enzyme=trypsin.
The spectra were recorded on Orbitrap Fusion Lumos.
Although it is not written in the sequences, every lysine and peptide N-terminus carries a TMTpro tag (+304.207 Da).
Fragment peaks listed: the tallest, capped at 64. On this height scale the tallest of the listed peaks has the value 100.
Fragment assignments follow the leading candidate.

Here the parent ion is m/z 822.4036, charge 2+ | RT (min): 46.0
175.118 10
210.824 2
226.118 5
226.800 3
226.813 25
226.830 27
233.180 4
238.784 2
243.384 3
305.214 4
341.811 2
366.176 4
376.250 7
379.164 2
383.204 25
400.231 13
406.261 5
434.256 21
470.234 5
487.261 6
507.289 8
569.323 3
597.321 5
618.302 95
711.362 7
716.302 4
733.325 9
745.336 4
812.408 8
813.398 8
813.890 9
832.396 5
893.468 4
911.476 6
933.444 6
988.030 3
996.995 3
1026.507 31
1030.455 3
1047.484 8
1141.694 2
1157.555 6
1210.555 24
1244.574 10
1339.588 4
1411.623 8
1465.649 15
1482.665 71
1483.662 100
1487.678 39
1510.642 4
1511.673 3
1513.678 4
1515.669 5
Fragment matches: y5 618.302, b6 1026.507, y3-NH3 383.204, y10 1210.555, b1 434.256, y3 400.231, b8 1244.574, y1 175.118, precursor-NH3²⁺ 813.890, y6 733.325, y9 1047.484, precursor-H2O²⁺ 813.398, b4 812.408, b3 711.362, b5 911.476, y8 933.444, y4 487.261, b7 1157.555, a1 406.261, b2 597.321, y7 832.396, internal-PQ 226.118, y4-NH3 470.234, y6-NH3 716.302, whole tag 305.214, b5-H2O 893.468, a2 569.323, y9-NH3 1030.455, internal-YNT 379.164
ID: EYNTVDMSPQR (confidence 99%)
Mods: only the fixed ones
Chemical formula: C63[13C]7H111N17[15N]2O24S
Calculated monoisotopic mass: 1642.7946 Da
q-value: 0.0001
Precursor neutral mass: 1642.793 Da
Order not fixed by the main ion series: P9-Q10